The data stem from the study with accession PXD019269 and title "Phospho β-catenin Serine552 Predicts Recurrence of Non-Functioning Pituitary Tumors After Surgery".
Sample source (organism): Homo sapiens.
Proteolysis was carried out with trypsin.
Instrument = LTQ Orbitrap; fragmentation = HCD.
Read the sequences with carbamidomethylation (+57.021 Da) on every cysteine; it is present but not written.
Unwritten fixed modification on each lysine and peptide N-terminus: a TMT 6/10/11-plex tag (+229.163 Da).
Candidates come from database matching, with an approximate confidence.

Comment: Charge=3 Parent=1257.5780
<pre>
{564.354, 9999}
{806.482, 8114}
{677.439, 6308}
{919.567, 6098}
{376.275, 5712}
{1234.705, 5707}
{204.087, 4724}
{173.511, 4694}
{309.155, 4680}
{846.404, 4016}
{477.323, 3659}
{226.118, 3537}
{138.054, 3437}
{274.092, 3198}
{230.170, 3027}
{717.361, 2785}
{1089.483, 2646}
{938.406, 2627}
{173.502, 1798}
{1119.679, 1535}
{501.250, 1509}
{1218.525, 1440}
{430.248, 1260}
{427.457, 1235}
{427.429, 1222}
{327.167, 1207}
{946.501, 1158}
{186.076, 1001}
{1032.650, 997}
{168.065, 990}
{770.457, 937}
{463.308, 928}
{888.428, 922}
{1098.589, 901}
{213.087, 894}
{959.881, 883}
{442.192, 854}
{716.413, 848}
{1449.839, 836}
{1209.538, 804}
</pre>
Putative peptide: AEGTEEGGEEEDDEEM[Oxidation]DPQTIDSLIELSTK (70%); alternatively AEGTEEGGEEEDDEEMDP[Oxidation]QTIDSLIELSTK (20%)
The doubt is over which residue is modified.
Precursor neutral mass: 3769.712 Da
Ions assigned under the best match:
* 213.09 = DP internal
* 226.12 = PQ internal
* 230.17 = cleaved tag
* 309.16 = PQT-H2O internal
* 327.17 = PQT internal
* 376.28 = y1
* 430.25 = b2
* 442.19 = DPQT internal
* 477.32 = y2
* 564.35 = y3
* 677.44 = y4
* 716.41 = y11-NH3 2+
* 717.36 = b5
* 806.48 = y5
* 846.40 = b6
* 919.57 = y6
* 1032.65 = y7
* 1089.48 = b9
* 1119.68 = y8
* 1218.53 = b10
* 1234.71 = y9